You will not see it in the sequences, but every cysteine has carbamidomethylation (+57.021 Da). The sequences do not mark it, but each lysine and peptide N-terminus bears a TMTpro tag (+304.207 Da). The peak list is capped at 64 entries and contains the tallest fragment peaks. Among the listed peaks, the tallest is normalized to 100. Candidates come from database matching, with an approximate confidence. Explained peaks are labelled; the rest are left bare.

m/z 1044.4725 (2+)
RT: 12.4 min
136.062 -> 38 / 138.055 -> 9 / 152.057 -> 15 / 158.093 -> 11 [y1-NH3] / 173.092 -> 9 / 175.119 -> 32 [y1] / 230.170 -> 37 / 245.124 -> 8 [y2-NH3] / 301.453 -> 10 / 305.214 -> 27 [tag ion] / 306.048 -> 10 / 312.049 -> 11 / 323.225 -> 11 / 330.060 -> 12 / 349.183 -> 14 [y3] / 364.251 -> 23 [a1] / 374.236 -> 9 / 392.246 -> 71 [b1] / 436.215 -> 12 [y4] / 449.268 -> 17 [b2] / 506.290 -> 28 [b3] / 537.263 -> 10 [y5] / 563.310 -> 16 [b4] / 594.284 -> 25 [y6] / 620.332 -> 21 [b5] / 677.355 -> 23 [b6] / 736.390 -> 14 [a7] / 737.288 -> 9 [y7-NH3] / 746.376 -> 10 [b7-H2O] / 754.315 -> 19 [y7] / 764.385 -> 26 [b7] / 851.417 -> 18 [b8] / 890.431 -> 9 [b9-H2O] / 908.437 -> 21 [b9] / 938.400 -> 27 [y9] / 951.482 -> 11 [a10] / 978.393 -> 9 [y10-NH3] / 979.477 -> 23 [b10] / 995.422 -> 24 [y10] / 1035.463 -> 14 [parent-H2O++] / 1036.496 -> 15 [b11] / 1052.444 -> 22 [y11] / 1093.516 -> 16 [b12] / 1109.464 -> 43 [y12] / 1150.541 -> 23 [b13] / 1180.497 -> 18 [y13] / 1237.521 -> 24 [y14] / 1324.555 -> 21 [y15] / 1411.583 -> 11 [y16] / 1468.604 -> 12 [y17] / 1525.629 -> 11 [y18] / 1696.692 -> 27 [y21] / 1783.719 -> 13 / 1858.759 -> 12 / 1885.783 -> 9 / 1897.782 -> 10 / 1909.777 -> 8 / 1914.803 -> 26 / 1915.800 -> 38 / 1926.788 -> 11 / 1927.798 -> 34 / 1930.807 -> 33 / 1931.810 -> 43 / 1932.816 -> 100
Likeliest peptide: SGGGGGSSGAGGGPSCGTSSSR
Match confidence: 99%
Modified residues: only the fixed ones
Chemical formula: C72[13C]7H131N27[15N]2O35S
Precursor mass error: +2.2 ppm
Bonds covered: 19 of 21
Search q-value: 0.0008
Organism: Mus musculus
Precursor neutral mass: 2086.930 Da
Residues whose order the peaks leave open: P14-S15

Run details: Material from Mus musculus was analysed. Cleavage enzyme: trypsin. Precursors were fragmented using HCD; instrument: Q Exactive HF.